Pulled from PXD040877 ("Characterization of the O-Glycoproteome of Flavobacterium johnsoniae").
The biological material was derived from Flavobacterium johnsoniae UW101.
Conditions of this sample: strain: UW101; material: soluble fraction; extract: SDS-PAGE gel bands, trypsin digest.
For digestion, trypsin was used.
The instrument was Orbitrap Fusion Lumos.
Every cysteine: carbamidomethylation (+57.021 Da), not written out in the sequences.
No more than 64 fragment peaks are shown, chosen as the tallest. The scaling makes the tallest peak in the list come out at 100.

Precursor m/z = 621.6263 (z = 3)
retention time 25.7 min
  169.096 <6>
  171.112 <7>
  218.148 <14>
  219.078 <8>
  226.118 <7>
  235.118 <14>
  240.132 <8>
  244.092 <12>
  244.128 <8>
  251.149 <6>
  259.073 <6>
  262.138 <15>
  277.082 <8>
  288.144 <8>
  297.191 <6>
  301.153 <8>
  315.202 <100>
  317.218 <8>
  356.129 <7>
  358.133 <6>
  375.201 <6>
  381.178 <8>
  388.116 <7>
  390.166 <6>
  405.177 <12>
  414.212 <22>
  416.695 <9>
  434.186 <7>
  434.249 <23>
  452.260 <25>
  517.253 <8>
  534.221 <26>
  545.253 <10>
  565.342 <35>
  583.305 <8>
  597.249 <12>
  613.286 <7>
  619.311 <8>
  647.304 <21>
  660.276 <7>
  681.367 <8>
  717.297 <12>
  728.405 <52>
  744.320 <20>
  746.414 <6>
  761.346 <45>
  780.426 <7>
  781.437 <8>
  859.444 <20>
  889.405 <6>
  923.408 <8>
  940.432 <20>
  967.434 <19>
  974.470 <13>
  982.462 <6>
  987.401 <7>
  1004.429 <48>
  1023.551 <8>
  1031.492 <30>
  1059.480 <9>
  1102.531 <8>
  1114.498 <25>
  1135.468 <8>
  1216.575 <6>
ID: KEM(+15.99)ELNAGDMYLHPAK, probability 99%
Elemental formula: C80H127N21O26S2; Calculated monoisotopic mass: 1861.8703 Da; Intensity explained: 73%; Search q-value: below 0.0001; Protein match: 3-hydroxyanthranilate 3,4-dioxygenase (nbaC, A5FKM0); Residues: 77-92
Explained peaks: 218.148 y2; 315.202 y3; 452.260 y4; 565.342 y5; 728.405 y6; 859.444 y7; 974.470 y8; 1031.492 y9; 1102.531 y10; 1216.575 y11; 405.177 b3; 534.221 b4; 647.304 b5; 761.346 b6; 381.178 b6(2+); 416.695 b7(2+); 889.405 b8; 1004.429 b9; 1135.468 b10; 297.191 y3-18; 434.249 y4-18; 240.132 b2-18; 583.305 b5-64; 744.320 b6-17; 940.432 b9-64; 987.401 b9-17; 619.311 a5; 169.096 PA internal; 235.118 HP internal; 244.092 AGD internal; 251.149 LH internal; 259.073 EM(+15.99)-18 internal; 277.082 EM(+15.99) internal; 358.133 NAGD internal; 390.166 M(+15.99)EL internal; 414.212 YLH internal; 545.253 MYLH internal